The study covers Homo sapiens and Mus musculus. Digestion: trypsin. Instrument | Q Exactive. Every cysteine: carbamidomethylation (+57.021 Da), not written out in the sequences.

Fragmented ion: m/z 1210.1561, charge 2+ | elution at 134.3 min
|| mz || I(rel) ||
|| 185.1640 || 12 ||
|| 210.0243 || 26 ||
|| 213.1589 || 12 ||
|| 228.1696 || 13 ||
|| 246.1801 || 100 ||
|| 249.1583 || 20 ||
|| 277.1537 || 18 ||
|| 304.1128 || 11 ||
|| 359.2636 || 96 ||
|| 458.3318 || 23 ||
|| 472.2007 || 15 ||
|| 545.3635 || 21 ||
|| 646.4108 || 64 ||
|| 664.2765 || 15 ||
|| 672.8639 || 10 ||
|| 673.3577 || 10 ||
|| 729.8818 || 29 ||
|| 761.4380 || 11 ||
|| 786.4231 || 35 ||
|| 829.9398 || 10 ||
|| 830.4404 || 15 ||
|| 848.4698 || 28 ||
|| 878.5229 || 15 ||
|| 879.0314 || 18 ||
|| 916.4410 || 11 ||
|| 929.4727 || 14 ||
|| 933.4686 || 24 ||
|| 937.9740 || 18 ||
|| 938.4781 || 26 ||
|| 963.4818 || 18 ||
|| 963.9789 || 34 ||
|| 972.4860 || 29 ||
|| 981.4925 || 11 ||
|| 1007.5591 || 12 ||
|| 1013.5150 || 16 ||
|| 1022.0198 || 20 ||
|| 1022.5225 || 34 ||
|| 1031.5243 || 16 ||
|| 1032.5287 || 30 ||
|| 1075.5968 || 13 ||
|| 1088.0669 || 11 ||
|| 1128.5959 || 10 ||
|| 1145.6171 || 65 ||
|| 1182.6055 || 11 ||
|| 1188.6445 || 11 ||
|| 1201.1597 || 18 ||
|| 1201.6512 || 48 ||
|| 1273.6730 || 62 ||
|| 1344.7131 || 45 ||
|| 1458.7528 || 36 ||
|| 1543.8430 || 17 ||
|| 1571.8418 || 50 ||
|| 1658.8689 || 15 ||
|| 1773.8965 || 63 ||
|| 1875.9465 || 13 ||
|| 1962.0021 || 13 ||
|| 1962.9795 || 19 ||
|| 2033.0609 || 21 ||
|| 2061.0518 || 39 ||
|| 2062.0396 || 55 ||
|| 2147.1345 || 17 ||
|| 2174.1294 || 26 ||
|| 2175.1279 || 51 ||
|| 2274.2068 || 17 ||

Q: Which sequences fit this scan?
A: LYQ[Deamidated]EEIRVLQANISDTSVIVK - 0.99

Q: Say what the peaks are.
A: 246.18 = y2; 359.26 = y3; 458.33 = y4; 545.36 = y5; 646.41 = y6; 761.44 = y7; 848.47 = y8; 1075.60 = y10; 878.52 = y16^2; 1007.56 = y18^2; 277.15 = b2; 664.28 = b5; 933.47 = b7; 1032.53 = b8; 1145.62 = b9; 1273.67 = b10; 1344.71 = b11; 672.86 = b11^2; 1458.75 = b12; 729.88 = b12^2; 1571.84 = b13; 786.42 = b13^2; 1658.87 = b14; 829.94 = b14^2; 1773.90 = b15; 937.97 = b16^2; 981.49 = b17^2; 2061.05 = b18; 2174.13 = b19; 228.17 = y2-H2O; 916.44 = b7-NH3; 1128.60 = b9-NH3; 972.49 = b17-H2O^2; 1022.02 = b18-H2O^2; 249.16 = a2; 1543.84 = a13; 2033.06 = a18; 1201.16 = prec-H2O^2; 1201.65 = prec-NH3^2; 185.16 = int. VL-CO; 213.16 = int. VL; 304.11 = int. SDT; 830.44 = b14^2 M+1; 879.03 = y16^2 M+1; 938.48 = b16^2 M+1; 1022.52 = b18-H2O^2 M+1; 2062.04 = b18 M+1; 2175.13 = b19 M+1